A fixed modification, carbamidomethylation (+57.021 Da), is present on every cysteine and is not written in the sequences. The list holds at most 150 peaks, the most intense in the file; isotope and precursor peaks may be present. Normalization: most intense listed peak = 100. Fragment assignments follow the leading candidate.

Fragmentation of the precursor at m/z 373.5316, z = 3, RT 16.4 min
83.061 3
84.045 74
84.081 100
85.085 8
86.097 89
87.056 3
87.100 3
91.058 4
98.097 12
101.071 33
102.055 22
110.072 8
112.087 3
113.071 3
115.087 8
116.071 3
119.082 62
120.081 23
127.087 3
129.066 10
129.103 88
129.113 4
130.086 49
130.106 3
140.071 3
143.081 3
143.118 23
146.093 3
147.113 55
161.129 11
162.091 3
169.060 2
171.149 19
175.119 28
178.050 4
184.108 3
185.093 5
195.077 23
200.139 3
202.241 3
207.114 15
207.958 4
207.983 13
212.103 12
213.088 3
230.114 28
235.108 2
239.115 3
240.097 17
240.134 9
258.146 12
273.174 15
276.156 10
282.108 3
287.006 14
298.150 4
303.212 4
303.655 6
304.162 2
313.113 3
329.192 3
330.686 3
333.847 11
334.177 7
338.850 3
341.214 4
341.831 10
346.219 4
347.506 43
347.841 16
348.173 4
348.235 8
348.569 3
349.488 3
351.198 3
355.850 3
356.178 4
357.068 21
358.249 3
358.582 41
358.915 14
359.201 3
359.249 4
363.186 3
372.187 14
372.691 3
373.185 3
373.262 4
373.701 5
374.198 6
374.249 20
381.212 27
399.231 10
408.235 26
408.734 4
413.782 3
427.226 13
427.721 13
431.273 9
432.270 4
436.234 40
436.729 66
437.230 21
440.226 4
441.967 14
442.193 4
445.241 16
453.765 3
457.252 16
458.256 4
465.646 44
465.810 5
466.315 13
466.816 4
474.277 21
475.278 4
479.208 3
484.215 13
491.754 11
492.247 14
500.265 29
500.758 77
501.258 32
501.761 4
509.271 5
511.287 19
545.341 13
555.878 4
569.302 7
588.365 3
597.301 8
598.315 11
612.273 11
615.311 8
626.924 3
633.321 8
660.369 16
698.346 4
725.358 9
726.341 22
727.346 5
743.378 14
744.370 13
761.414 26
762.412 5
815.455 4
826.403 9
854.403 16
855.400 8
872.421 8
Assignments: 84.045 is Imm-E-H2O; 84.081 is Imm-K-NH3; 85.085 is Imm-K-NH3 iso1; 86.097 is Imm-L/I; 87.100 is Imm-L/I iso1; 101.071 is Imm-Q; 102.055 is Imm-E; 112.087 is Imm-R-NH3; 129.103 is y1-H2O; 129.113 is Imm-R; 130.086 is y1-NH3; 130.106 is y1-H2O iso1; 147.113 is y1; 212.103 is b2-H2O; 213.088 is b2-NH3; 230.114 is b2; 258.146 is y2-H2O; 273.174 is y4^2; 276.156 is y2; 330.686 is y5^2; 373.185 is internal-TDR; 381.212 is y6^2; 436.234 is y7-H2O^2; 436.729 is y7-NH3^2; 437.230 is y7-NH3^2 iso1; 442.193 is b4-NH3; 445.241 is y7^2; 500.265 is y8-H2O^2; 500.758 is y8-NH3^2; 501.258 is y8-NH3^2 iso1; 501.761 is y8-NH3^2 iso2; 509.271 is y8^2; 545.341 is y4; 660.369 is y5; 761.414 is y6; 762.412 is y6 iso1; 826.403 is b7-NH3
Top candidate: TQQTDRIEK, confident, 99%
Formula: C45H79N15O18
Bonds covered: 7 of 8
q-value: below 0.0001
Measured neutral mass: 1117.573 Da
Stretches of unproven order: R6-I7

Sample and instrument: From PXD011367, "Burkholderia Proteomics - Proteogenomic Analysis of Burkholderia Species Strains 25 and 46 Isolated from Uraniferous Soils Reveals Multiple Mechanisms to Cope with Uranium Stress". The sample analysed here came from Burkholderia sp. H5.7(2011). The sample: strain: SRS-46; genome: SAMN08567954; material: cells; treatment: untreated (no uranium); dose: 0 µM uranium; time: 1 day; medium: 4 M medium with 0.04% yeast extract. The enzyme used for digestion was trypsin. Instrument for these spectra: Q Exactive.